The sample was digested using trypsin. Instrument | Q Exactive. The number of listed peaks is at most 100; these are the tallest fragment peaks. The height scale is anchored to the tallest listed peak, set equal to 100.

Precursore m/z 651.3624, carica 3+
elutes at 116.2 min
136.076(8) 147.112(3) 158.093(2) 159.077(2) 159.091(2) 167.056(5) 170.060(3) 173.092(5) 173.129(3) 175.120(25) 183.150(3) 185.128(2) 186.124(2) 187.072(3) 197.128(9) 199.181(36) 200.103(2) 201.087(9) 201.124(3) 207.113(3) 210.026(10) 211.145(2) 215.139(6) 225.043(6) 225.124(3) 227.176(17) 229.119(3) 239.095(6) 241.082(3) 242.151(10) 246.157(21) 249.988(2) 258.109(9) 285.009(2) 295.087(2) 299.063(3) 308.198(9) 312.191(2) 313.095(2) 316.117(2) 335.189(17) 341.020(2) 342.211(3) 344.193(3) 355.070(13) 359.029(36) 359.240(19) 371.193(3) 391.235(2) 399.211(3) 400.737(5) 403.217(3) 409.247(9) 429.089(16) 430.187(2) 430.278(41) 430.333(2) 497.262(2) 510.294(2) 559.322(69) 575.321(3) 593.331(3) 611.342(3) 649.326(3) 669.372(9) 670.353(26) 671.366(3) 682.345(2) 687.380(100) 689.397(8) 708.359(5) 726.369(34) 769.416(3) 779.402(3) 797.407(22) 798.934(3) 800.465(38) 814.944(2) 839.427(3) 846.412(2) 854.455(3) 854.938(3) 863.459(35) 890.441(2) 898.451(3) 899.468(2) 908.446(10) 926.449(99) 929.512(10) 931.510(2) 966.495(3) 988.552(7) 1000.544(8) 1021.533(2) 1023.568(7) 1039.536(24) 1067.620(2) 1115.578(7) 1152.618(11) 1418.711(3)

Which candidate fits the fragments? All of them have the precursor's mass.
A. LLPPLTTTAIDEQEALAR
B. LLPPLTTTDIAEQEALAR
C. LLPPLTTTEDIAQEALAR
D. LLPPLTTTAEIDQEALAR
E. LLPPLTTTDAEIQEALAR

Option E: LLPPLTTTDAEIQEALAR. How many b and y ions match? 12 for A, 13 for B, 12 for C, 12 for D and 17 for E.

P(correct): 0.99
Labelled peaks: 687.380: y6 | 559.322: y5 | 430.278: y4 | 800.465: y7 | 199.181: a2 | 863.459: y16^2+ | 670.353: y6-17 | 175.120: y1 | 246.157: y2 | 359.240: y3 | 227.176: b2 | 335.189: y6-18^2+ | 1152.618: b11 | 242.151: IQ internal | 929.512: y8 | 308.198: LPP internal | 258.109: QE internal | 409.247: PPLT internal | 201.087: AE internal | 197.128: LT-18 internal | 669.372: y6-18 | 1000.544: y9 | 1115.578: y10 | 1023.568: b10 | 215.139: LT internal | 400.737: y7^2+ | 173.092: AE-28 internal | 187.072: DA internal | 854.455: y16-18^2+ | 344.193: y6^2+ | 183.150: LP-28 internal | 854.938: y16-17^2+ | 1418.711: y13 | 371.193: EIQ internal | 342.211: y3-17 | 611.342: PPLTTT internal | 158.093: y1-17 | 510.294: PPLTT internal | 316.117: DAE internal | 159.077: DA-28 internal | 211.145: LP internal | 312.191: PLT internal | 185.128: AL internal